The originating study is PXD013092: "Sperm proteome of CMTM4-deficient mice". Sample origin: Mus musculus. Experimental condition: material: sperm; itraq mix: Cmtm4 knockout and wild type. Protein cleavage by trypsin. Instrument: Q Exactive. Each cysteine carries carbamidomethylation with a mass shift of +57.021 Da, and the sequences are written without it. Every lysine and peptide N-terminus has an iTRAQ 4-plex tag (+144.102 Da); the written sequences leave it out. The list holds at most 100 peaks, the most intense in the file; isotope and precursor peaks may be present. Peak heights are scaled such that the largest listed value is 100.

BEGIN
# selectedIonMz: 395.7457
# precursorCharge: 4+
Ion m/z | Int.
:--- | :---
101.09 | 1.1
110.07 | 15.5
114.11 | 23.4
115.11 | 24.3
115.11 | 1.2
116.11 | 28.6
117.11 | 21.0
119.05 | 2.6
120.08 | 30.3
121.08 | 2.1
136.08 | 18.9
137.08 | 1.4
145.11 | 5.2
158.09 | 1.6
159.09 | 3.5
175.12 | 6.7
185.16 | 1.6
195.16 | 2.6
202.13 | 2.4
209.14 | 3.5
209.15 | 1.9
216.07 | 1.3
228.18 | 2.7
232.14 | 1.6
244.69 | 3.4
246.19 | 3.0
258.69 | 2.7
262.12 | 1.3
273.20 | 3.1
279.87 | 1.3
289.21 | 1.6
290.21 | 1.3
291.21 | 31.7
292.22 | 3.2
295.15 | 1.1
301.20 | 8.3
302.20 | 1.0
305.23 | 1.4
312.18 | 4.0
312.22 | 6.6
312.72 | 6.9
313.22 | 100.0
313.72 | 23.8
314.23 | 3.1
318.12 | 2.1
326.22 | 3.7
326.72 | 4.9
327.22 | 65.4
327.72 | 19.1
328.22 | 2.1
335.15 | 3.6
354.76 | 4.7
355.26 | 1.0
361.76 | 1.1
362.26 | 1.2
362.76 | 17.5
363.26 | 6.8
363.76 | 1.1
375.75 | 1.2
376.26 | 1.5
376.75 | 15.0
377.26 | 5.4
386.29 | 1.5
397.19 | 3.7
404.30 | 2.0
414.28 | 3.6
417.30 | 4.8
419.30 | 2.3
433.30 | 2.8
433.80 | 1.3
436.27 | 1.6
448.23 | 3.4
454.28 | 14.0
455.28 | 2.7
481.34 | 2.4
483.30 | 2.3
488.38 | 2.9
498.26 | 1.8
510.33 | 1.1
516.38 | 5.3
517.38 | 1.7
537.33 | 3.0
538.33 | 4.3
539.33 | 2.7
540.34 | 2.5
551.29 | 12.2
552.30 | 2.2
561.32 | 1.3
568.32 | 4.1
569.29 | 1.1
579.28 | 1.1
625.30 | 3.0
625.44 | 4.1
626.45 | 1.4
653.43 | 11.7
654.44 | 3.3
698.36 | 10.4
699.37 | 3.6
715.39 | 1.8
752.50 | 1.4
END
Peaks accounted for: {"291.21": "y1 +K", "454.28": "y2 +Y", "568.32": "y3 +N", "715.39": "y4 +F", "417.30": "b1 +K", "516.38": "b2 +V", "258.69": "b2++", "653.43": "b3 +H", "327.22": "b3++", "752.50": "b4 +V", "376.75": "b4++", "433.30": "b5++ +I", "273.20": "y1-H2O", "436.27": "y2-H2O", "551.29": "y3-NH3", "698.36": "y4-NH3", "488.38": "a2", "625.44": "a3", "262.12": "int FN", "110.07": "immonium H", "120.08": "immonium F", "136.08": "immonium Y", "145.11": "whole tag", "114.11": "reporter", "115.11": "reporter", "115.11": "reporter", "116.11": "reporter", "117.11": "reporter", "121.08": "immonium F 13C", "137.08": "immonium Y 13C", "292.22": "y1 13C", "327.72": "b3++ 13C", "328.22": "b3++ 13C2", "377.26": "b4++ 13C", "433.80": "b5++ 13C", "455.28": "y2 13C", "517.38": "b2 13C", "552.30": "y3-NH3 13C", "626.45": "a3 13C", "654.44": "b3 13C", "699.37": "y4-NH3 13C"}
Best hit: KVHVIFNYK (99%)
Mods: only the fixed ones
Theoretical neutral mass: 1578.9612 Da
Precursor error: -4.7 ppm
Intensity explained: 59%
Bond coverage: 8 of 8
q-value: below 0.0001
Protein's organism: Mus musculus
Stretches of unproven order: none